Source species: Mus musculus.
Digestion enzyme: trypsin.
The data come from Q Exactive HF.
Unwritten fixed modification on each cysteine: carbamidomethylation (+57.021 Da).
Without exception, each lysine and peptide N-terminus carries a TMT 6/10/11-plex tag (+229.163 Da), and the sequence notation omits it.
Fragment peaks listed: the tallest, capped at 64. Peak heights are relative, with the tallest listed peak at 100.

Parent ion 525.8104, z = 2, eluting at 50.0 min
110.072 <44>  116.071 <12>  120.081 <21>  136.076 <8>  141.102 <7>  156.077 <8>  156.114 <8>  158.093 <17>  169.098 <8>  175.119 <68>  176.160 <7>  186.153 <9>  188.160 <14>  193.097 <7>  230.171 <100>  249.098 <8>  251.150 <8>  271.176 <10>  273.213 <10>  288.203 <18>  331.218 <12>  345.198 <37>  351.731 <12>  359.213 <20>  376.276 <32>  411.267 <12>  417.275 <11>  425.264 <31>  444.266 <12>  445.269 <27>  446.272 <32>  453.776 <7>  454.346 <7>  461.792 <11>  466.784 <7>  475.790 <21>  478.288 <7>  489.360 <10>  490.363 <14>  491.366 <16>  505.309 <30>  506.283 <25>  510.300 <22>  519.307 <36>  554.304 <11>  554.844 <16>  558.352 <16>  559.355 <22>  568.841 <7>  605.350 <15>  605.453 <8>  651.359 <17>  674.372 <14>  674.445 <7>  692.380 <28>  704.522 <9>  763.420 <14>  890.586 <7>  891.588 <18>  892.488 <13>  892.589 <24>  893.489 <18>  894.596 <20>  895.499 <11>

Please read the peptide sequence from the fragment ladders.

Precursor at m/z 525.8104 and 2+, hence neutral mass 1049.606 Da.

y ions in order from the C-terminus, measured from water plus a proton (19.018):
y1 175.119: +156.101 = R
y2 288.203: +113.084 = L/I
y4 446.272: +158.069 = tentatively A + S, or G + T, order unknown
The gap from the last y ion to the whole peptide (MH+) is 604.34, which corresponds to residues not identified by this step

Stepping through the b ions from the N-terminus, beginning from a proton (1.007):
b1 359.213: +358.206 = E with the terminal +229.16
b2 506.283: +147.070 = F
b3 605.350: +99.067 = V
b4 692.380: +87.030 = S
b5 763.420: +71.040 = A
Spacing between the final b ion and MH+ minus water: 269.18 = tentatively L/I + R, order unknown

The assignment is EFVSALR, and calculation gives its mass as 1049.607 Da. Caveat: nothing in these steps tells L from I.

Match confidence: strong
Explained peaks: 120.081 imm F, 158.093 y1-17, 175.119 y1, 230.171 tag ion, 271.176 y2-17, 288.203 y2, 331.218 a1, 359.213 b1, 446.272 y4, 478.288 a2, 506.283 b2, 605.350 b3, 674.372 b4-18, 692.380 b4, 763.420 b5